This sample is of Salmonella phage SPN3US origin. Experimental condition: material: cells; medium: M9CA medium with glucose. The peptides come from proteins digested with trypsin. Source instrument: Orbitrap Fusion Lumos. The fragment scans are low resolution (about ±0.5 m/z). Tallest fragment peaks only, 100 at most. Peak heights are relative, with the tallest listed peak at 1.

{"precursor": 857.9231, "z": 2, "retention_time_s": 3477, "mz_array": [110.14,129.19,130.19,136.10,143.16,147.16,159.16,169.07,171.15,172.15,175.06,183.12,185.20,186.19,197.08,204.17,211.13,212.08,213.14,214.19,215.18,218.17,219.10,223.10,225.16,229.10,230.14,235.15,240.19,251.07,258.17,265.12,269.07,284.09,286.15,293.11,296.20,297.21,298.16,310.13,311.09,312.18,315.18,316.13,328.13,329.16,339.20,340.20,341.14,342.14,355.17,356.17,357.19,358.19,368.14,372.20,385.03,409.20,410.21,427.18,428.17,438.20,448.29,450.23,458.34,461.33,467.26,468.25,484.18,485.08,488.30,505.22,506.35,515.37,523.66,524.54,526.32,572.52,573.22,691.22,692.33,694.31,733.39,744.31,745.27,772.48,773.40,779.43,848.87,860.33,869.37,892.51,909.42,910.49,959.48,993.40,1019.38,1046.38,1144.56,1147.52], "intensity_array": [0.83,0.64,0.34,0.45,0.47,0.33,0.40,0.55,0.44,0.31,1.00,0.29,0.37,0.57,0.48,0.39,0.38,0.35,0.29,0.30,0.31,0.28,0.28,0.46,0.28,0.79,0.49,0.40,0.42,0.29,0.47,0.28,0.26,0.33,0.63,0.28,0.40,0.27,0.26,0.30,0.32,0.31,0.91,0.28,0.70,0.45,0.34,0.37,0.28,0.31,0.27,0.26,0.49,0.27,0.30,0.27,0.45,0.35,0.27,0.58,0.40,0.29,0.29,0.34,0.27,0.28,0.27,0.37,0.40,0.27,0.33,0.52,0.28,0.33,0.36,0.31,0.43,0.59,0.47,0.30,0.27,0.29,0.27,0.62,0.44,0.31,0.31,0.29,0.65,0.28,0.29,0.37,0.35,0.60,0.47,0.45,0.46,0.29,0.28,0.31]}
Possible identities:
  (ac)-GNNVVVLGTQWGDEGK, very strong
Modifications: acetylation on the N-terminus | Calculated monoisotopic mass: 1713.8322 Da | Matched intensity: 16% | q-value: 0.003 | Neutral mass: 1713.832 Da | Order not shown by the fragments: G1-N2, V6-Q10, D13-E14
Fragment matches:
147.16 → y1
159.16 → Imm-W
186.19 → a2 or y2-H2O
204.17 → y2
214.19 → b2
310.13 → b3-H2O
328.13 → b3
409.20 → b4-H2O
427.18 → b4
448.29 → y4
505.22 → y5
526.32 → b5
691.22 → y6
694.31 → y13++
848.87 → precursor-H2O++